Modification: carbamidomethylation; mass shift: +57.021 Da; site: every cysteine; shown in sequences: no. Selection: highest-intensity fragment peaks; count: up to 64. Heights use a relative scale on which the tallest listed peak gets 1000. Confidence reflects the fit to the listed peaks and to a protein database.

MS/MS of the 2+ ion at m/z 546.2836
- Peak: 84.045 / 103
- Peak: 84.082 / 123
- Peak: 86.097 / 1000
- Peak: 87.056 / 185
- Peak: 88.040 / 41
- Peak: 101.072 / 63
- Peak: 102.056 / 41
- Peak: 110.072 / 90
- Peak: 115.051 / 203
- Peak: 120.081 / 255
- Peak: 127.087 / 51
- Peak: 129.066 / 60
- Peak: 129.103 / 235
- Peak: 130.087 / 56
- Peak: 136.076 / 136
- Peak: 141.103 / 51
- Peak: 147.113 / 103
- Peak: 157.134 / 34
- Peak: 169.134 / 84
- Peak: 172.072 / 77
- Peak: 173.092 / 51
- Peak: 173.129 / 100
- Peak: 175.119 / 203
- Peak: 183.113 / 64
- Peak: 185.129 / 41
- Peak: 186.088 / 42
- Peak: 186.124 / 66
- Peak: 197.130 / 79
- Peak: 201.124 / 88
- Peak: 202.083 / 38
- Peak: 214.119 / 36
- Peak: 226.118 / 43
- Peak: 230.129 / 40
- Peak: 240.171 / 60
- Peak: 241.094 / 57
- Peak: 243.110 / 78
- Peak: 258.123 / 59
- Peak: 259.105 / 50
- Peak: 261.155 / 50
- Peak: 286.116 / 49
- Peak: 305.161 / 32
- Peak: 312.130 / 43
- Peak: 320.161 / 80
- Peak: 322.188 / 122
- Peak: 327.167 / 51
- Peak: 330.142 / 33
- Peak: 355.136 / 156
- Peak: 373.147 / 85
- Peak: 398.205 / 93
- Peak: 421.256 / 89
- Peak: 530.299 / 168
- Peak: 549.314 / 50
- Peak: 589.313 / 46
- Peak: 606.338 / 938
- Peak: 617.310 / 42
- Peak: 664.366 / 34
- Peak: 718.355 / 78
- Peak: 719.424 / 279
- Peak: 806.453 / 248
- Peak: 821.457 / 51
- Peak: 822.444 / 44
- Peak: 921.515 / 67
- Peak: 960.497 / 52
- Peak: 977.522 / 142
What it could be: {"(+43.01)-AGNSIGQVFR": "90%"}
Backbone bonds with an ion: 9 of 9
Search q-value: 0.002
Protein match: Chorismate synthase (aroC, A0AB37VNX2)
Position in protein: 2-11
Neutral mass: 1090.553 Da
Annotated peaks: y(1) 175.119, y(2) 322.188, y(3) 421.256, y(4) 549.314, y(5) 606.338, y(6) 719.424, y(7) 806.453, y(9) 977.522, b(1) 115.051, b(2) 172.072, b(3) 286.116, b(4) 373.147, y(2)-NH3 305.161, y(5)-NH3 589.313, y(9)-NH3 960.497, b(4)-H2O 355.136, a(1) 87.056, a(3) 258.123, internal SI-CO 173.129, internal SI-H2O 183.113, internal GQ 186.088, internal SI 201.124, internal NS 202.083, internal GNS-H2O 241.094, internal GNS 259.105, Imm-Q-NH3 84.045, Imm-L/I 86.097, Imm-Q 101.072, Imm-F 120.081

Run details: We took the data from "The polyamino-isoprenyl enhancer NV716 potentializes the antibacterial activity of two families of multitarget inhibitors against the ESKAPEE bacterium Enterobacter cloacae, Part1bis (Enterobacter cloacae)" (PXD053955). The sample was taken from Enterobacter cloacae. Recorded for this sample: strain: ATCC 23355; material: cell lysate; extract: streptavidin enrichment of click-labelled proteins. Protease for the digest: trypsin. Source instrument: Q Exactive Plus. Fragment m/z values are singly charged equivalents where a charge could be assigned, and as recorded otherwise.